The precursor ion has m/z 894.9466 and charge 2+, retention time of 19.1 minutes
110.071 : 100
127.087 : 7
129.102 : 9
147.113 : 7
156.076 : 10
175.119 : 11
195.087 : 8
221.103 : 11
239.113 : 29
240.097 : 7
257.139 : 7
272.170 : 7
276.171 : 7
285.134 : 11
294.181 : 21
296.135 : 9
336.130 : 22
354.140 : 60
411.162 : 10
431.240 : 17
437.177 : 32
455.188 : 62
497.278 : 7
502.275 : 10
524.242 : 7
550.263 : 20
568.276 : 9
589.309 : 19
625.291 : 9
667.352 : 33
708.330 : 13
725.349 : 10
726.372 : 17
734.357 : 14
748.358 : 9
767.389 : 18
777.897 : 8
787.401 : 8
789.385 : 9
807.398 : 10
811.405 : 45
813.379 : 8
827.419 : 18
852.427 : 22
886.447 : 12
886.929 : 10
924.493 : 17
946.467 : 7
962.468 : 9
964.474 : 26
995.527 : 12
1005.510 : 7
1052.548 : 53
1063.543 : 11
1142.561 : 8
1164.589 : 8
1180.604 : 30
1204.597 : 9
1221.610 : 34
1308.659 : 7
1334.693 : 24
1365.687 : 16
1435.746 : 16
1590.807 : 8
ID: SEHTLGTVHTHSAHFK
Certainty: 99%
PTMs: none | Bond coverage: 13 of 15 | Protein: Amine oxidase [copper-containing] 3 (AOC3, Q16853) | Location: 512-527 | Precursor neutral mass: 1787.879 Da | Residues the ladder does not order: S1-H3
Ions assigned:
ion	m/z
y1	147.113
y2	294.181
y3	431.240
y4	502.275
y5	589.309
y6	726.372
y7	827.419
y8	964.474
y9	1063.543
y10	1164.589
y11	1221.610
y12	1334.693
y13	1435.746
b3	354.140
b4	455.188
b5	568.276
b6	625.291
b9	962.468
b14(2+)	748.358
y1-18	129.102
y2-18	276.171
y8-18	946.467
y14-18(2+)	777.897
b3-18	336.130
b4-18	437.177
b5-18	550.263
b7-18	708.330
b8-18	807.398
internal HT-18	221.103
internal HT	239.113
internal HF-28	257.139
internal HF	285.134
internal HSA	296.135
immonium H	110.071

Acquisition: Sampled organism(s): Homo sapiens. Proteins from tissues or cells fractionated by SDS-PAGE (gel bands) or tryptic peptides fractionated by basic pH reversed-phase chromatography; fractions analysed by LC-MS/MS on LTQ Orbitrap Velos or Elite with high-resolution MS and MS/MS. The sample: clinical group: histologically normal; time: adult; material: lung; extract: basic reversed-phase peptide fractionation; method: basic reversed-phase fractionation, LTQ Orbitrap Velos; fraction: 04. Fragmentation used: HCD.